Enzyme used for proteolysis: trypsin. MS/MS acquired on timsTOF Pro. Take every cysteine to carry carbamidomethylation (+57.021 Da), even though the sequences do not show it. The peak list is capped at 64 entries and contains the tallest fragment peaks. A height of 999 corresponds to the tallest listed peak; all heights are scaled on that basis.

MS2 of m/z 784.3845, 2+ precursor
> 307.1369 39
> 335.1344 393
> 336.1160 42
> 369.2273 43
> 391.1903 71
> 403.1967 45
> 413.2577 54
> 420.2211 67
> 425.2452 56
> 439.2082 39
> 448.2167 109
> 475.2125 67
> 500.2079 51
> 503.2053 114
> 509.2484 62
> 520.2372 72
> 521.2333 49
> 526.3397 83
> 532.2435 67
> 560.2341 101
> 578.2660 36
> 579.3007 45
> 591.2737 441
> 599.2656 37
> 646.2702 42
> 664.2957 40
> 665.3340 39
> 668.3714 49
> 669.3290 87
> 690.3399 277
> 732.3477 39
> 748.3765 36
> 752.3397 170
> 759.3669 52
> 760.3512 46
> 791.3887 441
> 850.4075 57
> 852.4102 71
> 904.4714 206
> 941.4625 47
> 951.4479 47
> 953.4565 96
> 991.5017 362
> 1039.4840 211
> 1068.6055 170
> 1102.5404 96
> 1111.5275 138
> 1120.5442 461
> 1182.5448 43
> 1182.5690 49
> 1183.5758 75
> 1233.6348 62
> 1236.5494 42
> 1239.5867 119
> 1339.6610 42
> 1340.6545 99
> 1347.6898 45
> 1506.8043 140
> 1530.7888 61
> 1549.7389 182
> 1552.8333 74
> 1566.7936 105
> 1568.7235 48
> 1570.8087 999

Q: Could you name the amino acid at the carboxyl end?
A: It is arginine (R).

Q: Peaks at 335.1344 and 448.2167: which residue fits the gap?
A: The interval measures 113.0823 and matches leucine or isoleucine (L/I), residue mass 113.0841.

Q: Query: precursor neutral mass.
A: By the relation M = (m/z − 1.00728) × 2, M is 1566.754 Da.

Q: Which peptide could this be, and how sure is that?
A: GYNIESLTVAETDR
Posterior probability: 0.99

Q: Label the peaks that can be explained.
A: a3 at 307.14; b3 at 335.13; y3 at 391.19; a4 at 420.22; b4 at 448.22; y4-NH3 at 503.21; y4 at 520.24; b5-NH3 at 560.23; y5 at 591.27; b6 at 664.30; y12-H2O²⁺ at 665.33; y6 at 690.34; b7-H2O at 759.37; b7-NH3 at 760.35; y7 at 791.39; y8 at 904.47; y9 at 991.50; y10-H2O at 1102.54; y10 at 1120.54; y11 at 1233.63; y12 at 1347.69